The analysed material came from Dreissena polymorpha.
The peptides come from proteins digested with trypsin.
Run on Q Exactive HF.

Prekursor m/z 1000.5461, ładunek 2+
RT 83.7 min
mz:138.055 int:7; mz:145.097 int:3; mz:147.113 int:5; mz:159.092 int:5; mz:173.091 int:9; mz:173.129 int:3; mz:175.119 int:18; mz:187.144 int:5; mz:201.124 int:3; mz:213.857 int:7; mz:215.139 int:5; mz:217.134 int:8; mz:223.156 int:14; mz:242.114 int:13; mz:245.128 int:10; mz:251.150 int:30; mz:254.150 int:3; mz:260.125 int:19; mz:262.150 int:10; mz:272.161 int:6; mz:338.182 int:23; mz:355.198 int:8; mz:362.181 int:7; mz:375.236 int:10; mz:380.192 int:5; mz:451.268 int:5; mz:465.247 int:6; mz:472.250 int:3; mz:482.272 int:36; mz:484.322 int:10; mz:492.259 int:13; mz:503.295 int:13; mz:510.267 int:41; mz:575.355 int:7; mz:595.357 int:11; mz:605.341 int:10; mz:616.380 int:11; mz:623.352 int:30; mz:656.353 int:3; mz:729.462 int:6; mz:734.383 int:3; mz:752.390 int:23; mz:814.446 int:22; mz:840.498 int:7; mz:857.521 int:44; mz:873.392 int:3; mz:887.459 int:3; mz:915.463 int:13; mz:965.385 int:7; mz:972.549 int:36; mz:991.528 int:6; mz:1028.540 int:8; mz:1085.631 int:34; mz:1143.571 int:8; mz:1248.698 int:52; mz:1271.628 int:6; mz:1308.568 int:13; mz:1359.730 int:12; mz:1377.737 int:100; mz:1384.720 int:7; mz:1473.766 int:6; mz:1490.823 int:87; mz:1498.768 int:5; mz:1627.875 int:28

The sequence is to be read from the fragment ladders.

The precursor sits at m/z 1000.5461 with charge 2+, so the neutral mass is 1999.078 Da.

The y ladder begins at 19.018 (water plus a proton) and is read from the C-terminus:
y1 175.119: +156.101 = R
y2 262.150: +87.031 = S
y3 375.236: +113.086 = L/I
y4 503.295: +128.059 = Q
y5 616.380: +113.085 = L/I
y6 729.462: +113.082 = L/I
y7 857.521: +128.059 = Q
y8 972.549: +115.028 = D
y9 1085.631: +113.082 = L/I
y10 1248.698: +163.067 = Y
y11 1377.737: +129.039 = E
y12 1490.823: +113.086 = L/I
y13 1627.875: +137.052 = H
Gap from the last y ion to MH+: 372.21 = a gap that this step does not resolve

Reading from the N-terminal end, the b series starts at a proton (1.007):
b2 173.091: +172.084 = perhaps A + T (order unknown)
b3 260.125: +87.034 = S
b5 510.267: +250.142 = perhaps H + L/I (order unknown)
b6 623.352: +113.085 = L/I
b7 752.390: +129.038 = E
b8 915.463: +163.073 = Y
b9 1028.540: +113.077 = L/I
b10 1143.571: +115.031 = D
b11 1271.628: +128.057 = Q
b12 1384.720: +113.092 = L/I

Across the two ladders, b 260.125 to the complement of y 1627.875: 113.09 = L/I

Putting the steps together: [gap 172.084]SLHLEYLDQLLQLSR. This is not a full sequence. L = Leu or Ile.

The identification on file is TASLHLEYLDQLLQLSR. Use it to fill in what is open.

172.084 = TA (calculated 172.085)
Peptide mass: 1999.074 Da (calculated).

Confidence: confident, 99%
What each peak is:
* 1377.737 = y11
* 1490.823 = y12
* 1248.698 = y10
* 857.521 = y7
* 510.267 = b5
* 972.549 = y8
* 482.272 = a5
* 1085.631 = y9
* 251.150 = LH internal
* 623.352 = b6
* 1627.875 = y13
* 752.390 = b7
* 338.182 = SLH internal
* 814.446 = y13^2
* 260.125 = b3
* 175.119 = y1
* 223.156 = LH-CO internal
* 242.114 = b3-H2O
* 492.259 = b5-H2O
* 503.295 = y4
* 915.463 = b8
* 1359.730 = y11-H2O
* 595.357 = a6
* 616.380 = y5
* 605.341 = b6-H2O
* 245.128 = y2-NH3
* 375.236 = y3
* 262.150 = y2
* 173.091 = b2
* 355.198 = b4-H2O
* 1028.540 = b9
* 1143.571 = b10
* 1384.720 = b12
* 362.181 = HLE-H2O internal
* 840.498 = y7-NH3
* 1271.628 = b11
* 729.462 = y6
* 272.161 = ASL internal
* 380.192 = HLE internal
* 451.268 = SLHL internal
* 887.459 = a8
* 254.150 = ASL-H2O internal
* 201.124 = SL internal
* 145.097 = a2
* 734.383 = b7-H2O
* 173.129 = SL-CO internal